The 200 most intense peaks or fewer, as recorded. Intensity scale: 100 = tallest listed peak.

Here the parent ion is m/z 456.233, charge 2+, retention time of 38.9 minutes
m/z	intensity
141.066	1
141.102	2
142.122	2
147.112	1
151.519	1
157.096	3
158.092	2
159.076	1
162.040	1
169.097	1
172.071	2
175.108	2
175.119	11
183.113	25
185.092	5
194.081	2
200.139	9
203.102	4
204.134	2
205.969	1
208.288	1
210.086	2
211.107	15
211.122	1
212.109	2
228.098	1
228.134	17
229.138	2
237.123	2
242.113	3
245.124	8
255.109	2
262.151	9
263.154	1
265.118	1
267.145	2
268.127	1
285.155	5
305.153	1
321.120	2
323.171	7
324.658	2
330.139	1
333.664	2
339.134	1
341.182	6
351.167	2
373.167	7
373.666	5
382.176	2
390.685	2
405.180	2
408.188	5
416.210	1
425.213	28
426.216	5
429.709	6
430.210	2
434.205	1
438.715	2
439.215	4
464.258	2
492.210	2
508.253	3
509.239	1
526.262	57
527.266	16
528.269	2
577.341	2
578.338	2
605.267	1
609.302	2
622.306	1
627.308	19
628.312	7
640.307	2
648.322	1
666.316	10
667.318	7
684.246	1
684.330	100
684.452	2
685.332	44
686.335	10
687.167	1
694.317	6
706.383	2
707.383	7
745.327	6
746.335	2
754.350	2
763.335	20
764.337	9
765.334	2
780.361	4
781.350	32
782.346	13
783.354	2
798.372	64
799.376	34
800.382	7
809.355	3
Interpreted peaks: y1 +R = 175.119, y2 +S = 262.151, y3 +Y = 425.213, y4 +T = 526.262, y5 +T = 627.308, y6 +G = 684.330, y7 +N = 798.372, b2 +LN = 228.134, b3 +G = 285.155, y1-NH3 = 158.092, y2-NH3 = 245.124, y3-NH3 = 408.188, y4-H2O = 508.253, y4-NH3 = 509.239, y5-H2O = 609.302, y5-H2O 2+ = 305.153, y6-H2O = 666.316, y6-H2O 2+ = 333.664, y7-H2O = 780.361, y7-NH3 = 781.350, y7-H2O 2+ = 390.685, b2-NH3 = 211.107, b3-H2O = 267.145, b3-NH3 = 268.127, a2 = 200.139, int GT-H2O = 141.066, int GT = 159.076, int NG = 172.071, int TT-CO = 175.108, int TT-H2O = 185.092, int TT = 203.102, int TY-CO = 237.123, int TY = 265.118, b2-NH3 isotope = 212.109, b2 isotope = 229.138, y2 isotope = 263.154, y3 isotope = 426.216, y4 isotope = 527.266, y4 2nd isotope = 528.269, y5 isotope = 628.312, y6-H2O isotope = 667.318, y6 isotope = 685.332, y6 2nd isotope = 686.335, y7 isotope = 799.376, y7 2nd isotope = 800.382
ID: LNGTTYSR - 0.99
Calculated monoisotopic mass: 910.4508 Da | Cleavages seen: 7 of 7 | Protein: Large ribosomal subunit protein bL20 (rplT, Q6MMK3) | Species: Bdellovibrio bacteriovorus | Residues the ladder does not order: none

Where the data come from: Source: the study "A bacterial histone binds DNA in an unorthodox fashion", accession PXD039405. The sample: organism: Bdellovibrio bacteriovorus; material: cells; extract: whole cell extract; method: Q Exactive, HCD, 120 min gradient. The protease used was trypsin. The peptide ions were fragmented by HCD.